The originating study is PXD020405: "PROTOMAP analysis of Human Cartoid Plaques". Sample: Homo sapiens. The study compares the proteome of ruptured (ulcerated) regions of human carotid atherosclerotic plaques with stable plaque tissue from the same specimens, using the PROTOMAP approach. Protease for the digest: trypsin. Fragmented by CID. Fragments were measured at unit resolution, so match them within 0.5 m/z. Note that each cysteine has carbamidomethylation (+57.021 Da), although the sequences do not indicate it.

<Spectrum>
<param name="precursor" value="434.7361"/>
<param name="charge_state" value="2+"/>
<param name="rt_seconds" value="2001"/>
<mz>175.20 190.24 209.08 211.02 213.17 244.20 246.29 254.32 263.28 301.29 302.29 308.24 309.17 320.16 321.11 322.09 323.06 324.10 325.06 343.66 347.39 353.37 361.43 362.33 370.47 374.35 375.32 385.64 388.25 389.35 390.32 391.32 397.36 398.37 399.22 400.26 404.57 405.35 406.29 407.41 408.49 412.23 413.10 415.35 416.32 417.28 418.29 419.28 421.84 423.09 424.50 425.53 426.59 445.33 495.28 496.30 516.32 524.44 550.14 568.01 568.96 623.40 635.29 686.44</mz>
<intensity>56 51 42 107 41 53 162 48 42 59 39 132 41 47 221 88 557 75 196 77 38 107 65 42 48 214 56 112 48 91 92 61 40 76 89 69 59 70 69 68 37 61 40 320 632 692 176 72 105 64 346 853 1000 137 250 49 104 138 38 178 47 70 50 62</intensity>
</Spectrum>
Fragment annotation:
y1+: 175.20
y2+: 246.29
y3+: 374.35
y4+: 445.33
b4+: 495.28
b5+: 623.40
precursor-H2O++: 425.53
y3+ 13C: 375.32
b4+ 13C: 496.30
Candidate: EFFAKAR, high
Mods: none; Calculated mass: 867.4603 Da; Bond coverage: 4 of 6; Protein's organism: Homo sapiens; Neutral mass: 867.458 Da; Order taken from the database: E1-F3